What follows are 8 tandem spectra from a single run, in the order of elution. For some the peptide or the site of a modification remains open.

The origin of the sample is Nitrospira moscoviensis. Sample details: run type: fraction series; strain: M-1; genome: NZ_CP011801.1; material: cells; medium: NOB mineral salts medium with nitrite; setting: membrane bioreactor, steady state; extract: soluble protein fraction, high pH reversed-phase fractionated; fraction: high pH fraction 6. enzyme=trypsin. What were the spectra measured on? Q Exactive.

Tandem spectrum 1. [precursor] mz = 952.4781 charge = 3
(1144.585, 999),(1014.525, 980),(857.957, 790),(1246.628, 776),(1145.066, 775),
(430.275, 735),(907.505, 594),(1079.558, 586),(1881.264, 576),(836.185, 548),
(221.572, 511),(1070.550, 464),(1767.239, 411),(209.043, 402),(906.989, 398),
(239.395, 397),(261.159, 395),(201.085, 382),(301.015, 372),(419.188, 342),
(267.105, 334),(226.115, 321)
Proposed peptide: DVFGFMESQVSAERPHAHVIADIAAR isolated at M+2
Estimated confidence: 0.60
Fragment annotation: 430.275 is y4 | 906.989 is y17 2+ | 1014.525 is y19 2+ +SQ | 1144.585 is y21 2+ +ME | 1246.628 is y23 2+ +GF | 419.188 is b4 | 1070.550 is y20-NH3 2+

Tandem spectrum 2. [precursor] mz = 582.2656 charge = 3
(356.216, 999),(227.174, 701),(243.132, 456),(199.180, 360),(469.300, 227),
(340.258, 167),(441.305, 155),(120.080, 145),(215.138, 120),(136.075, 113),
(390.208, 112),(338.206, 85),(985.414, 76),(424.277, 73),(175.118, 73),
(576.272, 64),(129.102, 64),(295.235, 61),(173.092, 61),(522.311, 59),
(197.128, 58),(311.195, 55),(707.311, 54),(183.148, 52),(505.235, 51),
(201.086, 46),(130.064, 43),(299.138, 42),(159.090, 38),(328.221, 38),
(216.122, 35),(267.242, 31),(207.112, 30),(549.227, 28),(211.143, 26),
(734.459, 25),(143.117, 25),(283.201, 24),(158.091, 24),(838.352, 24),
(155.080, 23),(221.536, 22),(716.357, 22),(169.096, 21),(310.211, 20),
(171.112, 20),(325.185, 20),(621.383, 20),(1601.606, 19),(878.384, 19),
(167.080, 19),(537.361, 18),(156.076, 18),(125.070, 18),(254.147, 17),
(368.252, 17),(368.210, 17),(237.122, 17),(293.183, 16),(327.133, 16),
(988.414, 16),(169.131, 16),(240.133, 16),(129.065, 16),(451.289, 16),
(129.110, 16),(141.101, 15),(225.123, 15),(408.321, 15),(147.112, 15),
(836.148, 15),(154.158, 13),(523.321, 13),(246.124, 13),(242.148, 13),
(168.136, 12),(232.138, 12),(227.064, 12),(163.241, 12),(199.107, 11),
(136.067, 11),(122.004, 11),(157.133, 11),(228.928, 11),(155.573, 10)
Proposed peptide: AESFNPIFMMADSGAR isolated at M+1
Estimated confidence: 0.90
Fragment annotation: 175.118 is y1 +R | 390.208 is y4 +SGA | 505.235 is y5 +D | 576.272 is y6 +A | 707.311 is y7 +M | 838.352 is y8 +M | 985.414 is y9 +F | 201.086 is b2 +AE | 549.227 is b5 +SFN | 158.091 is y1-NH3 | 173.092 is a2 | 120.080 is F immonium

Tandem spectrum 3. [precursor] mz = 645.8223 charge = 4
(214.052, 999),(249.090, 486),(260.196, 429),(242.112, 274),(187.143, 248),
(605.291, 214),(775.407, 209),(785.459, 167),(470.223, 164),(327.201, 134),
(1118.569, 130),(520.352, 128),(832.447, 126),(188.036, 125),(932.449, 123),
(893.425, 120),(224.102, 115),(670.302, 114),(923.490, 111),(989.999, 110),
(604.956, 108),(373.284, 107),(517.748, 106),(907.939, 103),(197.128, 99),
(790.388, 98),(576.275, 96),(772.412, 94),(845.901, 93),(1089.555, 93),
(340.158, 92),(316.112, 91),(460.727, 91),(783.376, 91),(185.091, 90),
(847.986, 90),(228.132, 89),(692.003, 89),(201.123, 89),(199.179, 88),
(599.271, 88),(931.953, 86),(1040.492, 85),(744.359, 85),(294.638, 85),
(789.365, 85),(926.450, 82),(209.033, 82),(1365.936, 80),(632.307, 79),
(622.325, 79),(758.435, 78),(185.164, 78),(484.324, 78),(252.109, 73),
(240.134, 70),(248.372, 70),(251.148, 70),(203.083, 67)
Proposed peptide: TM[Oxidation]PGSLDEALHNLEK[Formyl]DHQFLLK
Estimated confidence: 0.35
Fragment annotation: 260.196 is y2 +LK | 373.284 is y3 +L | 187.143 is y3 2+ | 520.352 is y4 +F | 785.459 is y6 +HQ | 775.407 is y12 2+ | 1089.555 is y18 2+ | 249.090 is b2 +TM[Oxidation] | 599.271 is b16 3+ | 923.490 is y15-NH3 2+ | 185.091 is b2-CH4SO | 224.102 is int. PGS-H2O | 242.112 is int. PGS | 316.112 is int. DEA | 470.223 is int. PGSLD

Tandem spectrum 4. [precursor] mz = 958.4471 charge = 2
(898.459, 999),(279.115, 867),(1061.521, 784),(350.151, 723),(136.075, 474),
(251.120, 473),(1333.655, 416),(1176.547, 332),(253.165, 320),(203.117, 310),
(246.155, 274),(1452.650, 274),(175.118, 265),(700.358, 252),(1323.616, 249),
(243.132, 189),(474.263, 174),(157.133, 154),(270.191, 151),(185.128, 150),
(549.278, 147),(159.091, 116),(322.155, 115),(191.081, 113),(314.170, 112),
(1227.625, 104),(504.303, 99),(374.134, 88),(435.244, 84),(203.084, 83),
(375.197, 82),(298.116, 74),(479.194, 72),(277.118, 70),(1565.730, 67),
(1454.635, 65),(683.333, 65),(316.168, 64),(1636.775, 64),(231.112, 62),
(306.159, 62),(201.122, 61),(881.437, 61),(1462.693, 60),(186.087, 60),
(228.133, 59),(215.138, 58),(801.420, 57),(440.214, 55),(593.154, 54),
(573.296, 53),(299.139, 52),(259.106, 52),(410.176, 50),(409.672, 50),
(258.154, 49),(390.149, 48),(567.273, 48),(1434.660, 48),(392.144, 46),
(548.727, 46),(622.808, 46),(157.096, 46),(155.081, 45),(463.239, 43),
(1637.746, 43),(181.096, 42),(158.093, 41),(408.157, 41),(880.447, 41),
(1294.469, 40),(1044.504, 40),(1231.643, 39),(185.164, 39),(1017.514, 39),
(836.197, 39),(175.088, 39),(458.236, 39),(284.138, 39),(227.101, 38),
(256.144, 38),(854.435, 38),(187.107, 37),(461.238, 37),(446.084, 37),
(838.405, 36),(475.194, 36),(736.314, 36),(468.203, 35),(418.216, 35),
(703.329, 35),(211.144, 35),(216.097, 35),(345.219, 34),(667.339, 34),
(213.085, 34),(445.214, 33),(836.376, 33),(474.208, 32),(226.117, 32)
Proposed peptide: FMAIEFDYPTPEVEAR isolated at M+1
Estimated confidence: 0.99
Fragment annotation: 175.118 is y1 +R | 246.155 is y2 +A | 375.197 is y3 +E | 474.263 is y4 +V | 700.358 is y6 +PE | 898.459 is y8 +PT | 1061.521 is y9 +Y | 1176.547 is y10 +D | 1323.616 is y11 +F | 1452.650 is y12 +E | 1565.730 is y13 +I | 1636.775 is y14 +A | 279.115 is b2 +FM | 350.151 is b3 +A | 463.239 is b4 +I | 158.093 is y1-NH3 | 683.333 is y6-NH3 | 880.447 is y8-H2O | 881.437 is y8-NH3 | 1044.504 is y9-NH3 | 251.120 is a2 | 322.155 is a3 | 157.133 is int. AI-CO | 175.088 is int. MA-CO | 185.128 is int. AI | 203.084 is int. MA | 215.138 is int. IE-CO | 227.101 is int. PE | 243.132 is int. IE | 259.106 is int. EF-H2O | 277.118 is int. EF | 314.170 is int. AIE | 316.168 is int. MAI | 374.134 is int. EFD-H2O | 392.144 is int. EFD | 461.238 is int. AIEF | 136.075 is Y immonium

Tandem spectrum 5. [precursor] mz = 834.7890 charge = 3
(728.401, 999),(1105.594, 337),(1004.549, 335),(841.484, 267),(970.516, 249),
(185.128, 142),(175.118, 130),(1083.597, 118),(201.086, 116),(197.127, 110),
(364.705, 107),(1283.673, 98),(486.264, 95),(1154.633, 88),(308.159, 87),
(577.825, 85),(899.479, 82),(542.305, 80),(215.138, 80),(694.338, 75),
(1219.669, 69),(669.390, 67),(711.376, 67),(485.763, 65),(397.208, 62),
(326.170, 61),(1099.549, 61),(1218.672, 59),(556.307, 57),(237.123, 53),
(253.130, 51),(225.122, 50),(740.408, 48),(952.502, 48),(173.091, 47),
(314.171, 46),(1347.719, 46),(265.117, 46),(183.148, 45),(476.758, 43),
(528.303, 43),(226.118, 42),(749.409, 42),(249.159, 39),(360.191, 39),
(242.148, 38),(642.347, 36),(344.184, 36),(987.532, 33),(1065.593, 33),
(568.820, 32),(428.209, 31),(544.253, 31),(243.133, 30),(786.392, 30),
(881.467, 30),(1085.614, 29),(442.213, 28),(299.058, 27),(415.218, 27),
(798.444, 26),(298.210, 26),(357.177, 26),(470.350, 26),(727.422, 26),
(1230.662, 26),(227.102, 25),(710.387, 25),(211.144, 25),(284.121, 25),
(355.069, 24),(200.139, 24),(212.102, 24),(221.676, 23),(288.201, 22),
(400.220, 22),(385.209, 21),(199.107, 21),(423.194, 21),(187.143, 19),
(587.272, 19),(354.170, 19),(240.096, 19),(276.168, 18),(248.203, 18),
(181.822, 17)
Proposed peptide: ALGDAKIETALAEITYIPQNTIR isolated at M+1
Estimated confidence: 0.99
Fragment annotation: 175.118 is y1 +R | 288.201 is y2 +I | 728.401 is y6 | 364.705 is y6 2+ | 841.484 is y7 +I | 1004.549 is y8 +Y | 1105.594 is y9 +T | 1218.672 is y10 +I | 1347.719 is y11 +E | 185.128 is b2 +AL | 242.148 is b3 +G | 357.177 is b4 +D | 428.209 is b5 +A | 556.307 is b6 +K | 669.390 is b7 +I | 899.479 is b9 +ET | 970.516 is b10 +A | 485.763 is b10 2+ | 1083.597 is b11 +L | 542.305 is b11 2+ | 1154.633 is b12 +A | 577.825 is b12 2+ | 1283.673 is b13 +E | 642.347 is b13 2+ | 749.409 is b15 2+ +IT | 486.264 is y4-NH3 | 710.387 is y6-H2O | 711.376 is y6-NH3 | 881.467 is b9-H2O | 952.502 is b10-H2O | 476.758 is b10-H2O 2+ | 1065.593 is b11-H2O | 568.820 is b12-H2O 2+ | 740.408 is b15-H2O 2+ | 400.220 is a5 | 173.091 is int. TA | 183.148 is int. IP-CO | 187.143 is int. IT-CO | 197.127 is int. IT-H2O | 200.139 is int. AK | 201.086 is int. AE | 211.144 is int. IP | 215.138 is int. IT | 225.122 is int. IE-H2O | 226.118 is int. PQ | 237.123 is int. TY-CO | 243.133 is int. IE | 265.117 is int. TY | 314.171 is int. LAE | 385.209 is int. ALAE | 415.218 is int. IETA | 1219.669 is y10 M+1

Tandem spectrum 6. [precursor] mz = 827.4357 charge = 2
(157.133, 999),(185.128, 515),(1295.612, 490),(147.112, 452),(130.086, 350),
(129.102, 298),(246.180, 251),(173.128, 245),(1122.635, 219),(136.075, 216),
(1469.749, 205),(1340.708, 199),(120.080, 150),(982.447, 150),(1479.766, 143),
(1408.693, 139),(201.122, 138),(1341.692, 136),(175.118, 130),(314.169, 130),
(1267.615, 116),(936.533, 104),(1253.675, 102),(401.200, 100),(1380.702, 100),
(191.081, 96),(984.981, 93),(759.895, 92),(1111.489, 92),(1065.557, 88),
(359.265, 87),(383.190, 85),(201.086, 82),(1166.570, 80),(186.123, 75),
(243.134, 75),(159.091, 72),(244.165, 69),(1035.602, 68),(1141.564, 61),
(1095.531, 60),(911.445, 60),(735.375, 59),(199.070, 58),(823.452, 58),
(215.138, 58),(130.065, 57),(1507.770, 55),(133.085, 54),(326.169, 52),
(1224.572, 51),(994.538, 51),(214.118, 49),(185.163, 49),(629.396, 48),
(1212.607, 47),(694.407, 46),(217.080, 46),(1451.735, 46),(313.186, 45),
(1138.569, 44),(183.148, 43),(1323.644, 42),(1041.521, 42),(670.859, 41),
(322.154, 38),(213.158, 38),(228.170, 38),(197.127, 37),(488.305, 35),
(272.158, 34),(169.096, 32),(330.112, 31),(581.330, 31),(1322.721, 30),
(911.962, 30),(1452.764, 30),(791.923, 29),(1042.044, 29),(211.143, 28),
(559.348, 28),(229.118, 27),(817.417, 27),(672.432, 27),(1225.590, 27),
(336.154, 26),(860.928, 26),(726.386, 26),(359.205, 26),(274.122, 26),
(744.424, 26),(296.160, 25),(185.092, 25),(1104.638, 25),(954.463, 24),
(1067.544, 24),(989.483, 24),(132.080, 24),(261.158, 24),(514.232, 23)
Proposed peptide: AIESMSVLELAELVK with a sodium ion in place of a proton (+21.982 Da); the site is not settled
Estimated confidence: 0.90
Fragment annotation: 147.112 is y1 +K | 246.180 is y2 +V | 359.265 is y3 +L | 488.305 is y4 +E | 559.348 is y5 +A | 672.432 is y6 +L | 823.452 is y7 +E[Cation:Na] | 936.533 is y8 +L | 1035.602 is y9 +V | 1122.635 is y10 +S | 1253.675 is y11 +M | 1340.708 is y12 +S | 670.859 is y12 2+ | 1469.749 is y13 +E | 735.375 is y13 2+ | 791.923 is y14 2+ +I | 185.128 is b2 +AI | 314.169 is b3 +E | 401.200 is b4 +S | 982.447 is b9 | 1095.531 is b10 +L | 1166.570 is b11 +A | 1295.612 is b12 +E | 1408.693 is b13 +L | 1507.770 is b14 +V | 129.102 is y1-H2O | 130.086 is y1-NH3 | 228.170 is y2-H2O | 1104.638 is y10-H2O | 1451.735 is y13-H2O | 296.160 is b3-H2O | 383.190 is b4-H2O | 514.232 is b5-H2O | 157.133 is a2 | 1067.544 is a10 | 1138.569 is a11 | 1267.615 is a12 | 1380.702 is a13 | 1479.766 is a14 | 185.163 is int. VL-CO | 199.070 is int. ES-H2O | 201.086 is int. AE | 213.158 is int. VL | 215.138 is int. IE-CO | 217.080 is int. ES | 243.134 is int. IE | 336.154 is int. E[Cation:Na]LA

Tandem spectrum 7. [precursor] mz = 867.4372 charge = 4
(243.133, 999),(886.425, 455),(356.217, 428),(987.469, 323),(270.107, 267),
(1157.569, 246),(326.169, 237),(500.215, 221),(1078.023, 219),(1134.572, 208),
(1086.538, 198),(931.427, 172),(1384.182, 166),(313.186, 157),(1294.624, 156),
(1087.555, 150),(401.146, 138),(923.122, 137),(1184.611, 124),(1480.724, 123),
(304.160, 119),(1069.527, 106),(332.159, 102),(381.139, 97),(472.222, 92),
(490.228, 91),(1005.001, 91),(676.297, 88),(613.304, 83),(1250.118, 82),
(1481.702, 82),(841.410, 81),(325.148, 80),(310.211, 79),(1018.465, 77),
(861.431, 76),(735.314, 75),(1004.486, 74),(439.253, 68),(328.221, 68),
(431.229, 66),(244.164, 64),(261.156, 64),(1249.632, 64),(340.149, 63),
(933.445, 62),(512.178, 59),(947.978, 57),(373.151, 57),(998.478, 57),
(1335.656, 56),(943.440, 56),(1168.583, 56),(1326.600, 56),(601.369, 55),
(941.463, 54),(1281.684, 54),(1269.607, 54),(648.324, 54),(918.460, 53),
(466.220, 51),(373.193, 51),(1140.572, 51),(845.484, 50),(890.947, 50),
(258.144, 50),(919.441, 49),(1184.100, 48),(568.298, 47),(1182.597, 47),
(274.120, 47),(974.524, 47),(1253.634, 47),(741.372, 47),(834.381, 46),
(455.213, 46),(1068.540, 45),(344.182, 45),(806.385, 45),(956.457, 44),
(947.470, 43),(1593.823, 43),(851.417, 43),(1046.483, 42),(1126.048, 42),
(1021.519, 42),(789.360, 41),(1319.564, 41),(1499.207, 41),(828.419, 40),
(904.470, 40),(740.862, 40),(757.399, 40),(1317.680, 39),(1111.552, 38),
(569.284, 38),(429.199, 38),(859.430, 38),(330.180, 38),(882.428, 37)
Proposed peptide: LELITEPGDMVIFNGDKLWHAVTPLGEGEER isolated at M+1
Estimated confidence: 0.99
Fragment annotation: 304.160 is y2 +ER | 490.228 is y4 +GE | 676.297 is y6 +GE | 789.360 is y7 +L | 886.425 is y8 +P | 987.469 is y9 +T | 1086.538 is y10 +V | 1157.569 is y11 +A | 1294.624 is y12 +H | 1480.724 is y13 +W | 740.862 is y13 2+ | 1593.823 is y14 +L | 947.470 is y17 2+ +GDK | 1004.486 is y18 2+ +N | 1078.023 is y19 2+ +F | 1134.572 is y20 2+ +I | 1184.100 is y21 2+ +V | 1249.632 is y22 2+ +M | 1335.656 is y24 2+ +GD | 1384.182 is y25 2+ +P | 923.122 is y25 3+ | 1499.207 is y27 2+ +TE | 243.133 is b2 +LE | 356.217 is b3 +L | 472.222 is y4-H2O | 1068.540 is y10-H2O | 1069.527 is y10-NH3 | 1140.572 is y11-NH3 | 1126.048 is y20-NH3 2+ | 328.221 is a3 | 270.107 is int. PGD | 326.169 is int. ITE-H2O | 344.182 is int. ITE | 401.146 is int. PGDM | 500.215 is int. PGDMV | 947.978 is y17 2+ M+1 | 1184.611 is y21 2+ M+1

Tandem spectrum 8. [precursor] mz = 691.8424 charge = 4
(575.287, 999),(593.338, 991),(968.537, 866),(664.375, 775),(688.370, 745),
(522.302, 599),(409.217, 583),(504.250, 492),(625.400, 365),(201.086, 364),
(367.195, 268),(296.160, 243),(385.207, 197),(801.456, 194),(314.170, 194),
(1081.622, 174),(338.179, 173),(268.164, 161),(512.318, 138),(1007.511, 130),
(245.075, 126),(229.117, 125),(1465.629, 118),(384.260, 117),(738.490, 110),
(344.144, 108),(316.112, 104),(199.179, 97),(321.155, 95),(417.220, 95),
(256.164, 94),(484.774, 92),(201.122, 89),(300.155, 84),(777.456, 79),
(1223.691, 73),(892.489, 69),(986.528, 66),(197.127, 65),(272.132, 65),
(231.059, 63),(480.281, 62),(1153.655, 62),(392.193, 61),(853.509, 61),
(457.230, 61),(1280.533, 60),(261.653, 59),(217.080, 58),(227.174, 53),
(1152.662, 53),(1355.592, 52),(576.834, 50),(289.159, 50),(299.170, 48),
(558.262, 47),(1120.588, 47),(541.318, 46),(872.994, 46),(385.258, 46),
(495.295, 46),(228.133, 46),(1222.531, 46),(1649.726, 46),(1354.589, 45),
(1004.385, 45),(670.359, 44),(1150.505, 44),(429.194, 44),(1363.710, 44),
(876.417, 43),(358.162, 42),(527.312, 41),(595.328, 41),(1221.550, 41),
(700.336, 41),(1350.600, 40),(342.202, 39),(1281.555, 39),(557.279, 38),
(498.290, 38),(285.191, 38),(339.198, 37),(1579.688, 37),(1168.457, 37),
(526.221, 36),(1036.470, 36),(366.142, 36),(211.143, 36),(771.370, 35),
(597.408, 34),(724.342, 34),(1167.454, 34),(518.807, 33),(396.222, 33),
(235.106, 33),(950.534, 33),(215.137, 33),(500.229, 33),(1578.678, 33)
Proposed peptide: EAIAIDEAYSEAHTYLGQILASQNR isolated at M+1
Estimated confidence: 0.99
Fragment annotation: 289.159 is y2 +NR | 417.220 is y3 +Q | 504.250 is y4 +S | 575.287 is y5 +A | 688.370 is y6 +L | 801.456 is y7 +I | 986.528 is y9 +GQ | 201.086 is b2 +EA | 314.170 is b3 +I | 385.207 is b4 +A | 498.290 is b5 +I | 272.132 is y2-NH3 | 557.279 is y5-H2O | 558.262 is y5-NH3 | 670.359 is y6-H2O | 296.160 is b3-H2O | 367.195 is b4-H2O | 480.281 is b5-H2O | 724.342 is b7-H2O | 199.179 is int. IL-CO | 201.122 is int. ID-CO | 217.080 is int. SE | 227.174 is int. IL | 229.117 is int. ID | 235.106 is int. AY | 245.075 is int. DE | 256.164 is int. AIA | 299.170 is int. LGQ | 300.155 is int. AID | 316.112 is int. DEA | 358.162 is int. IDE | 429.194 is int. AIDE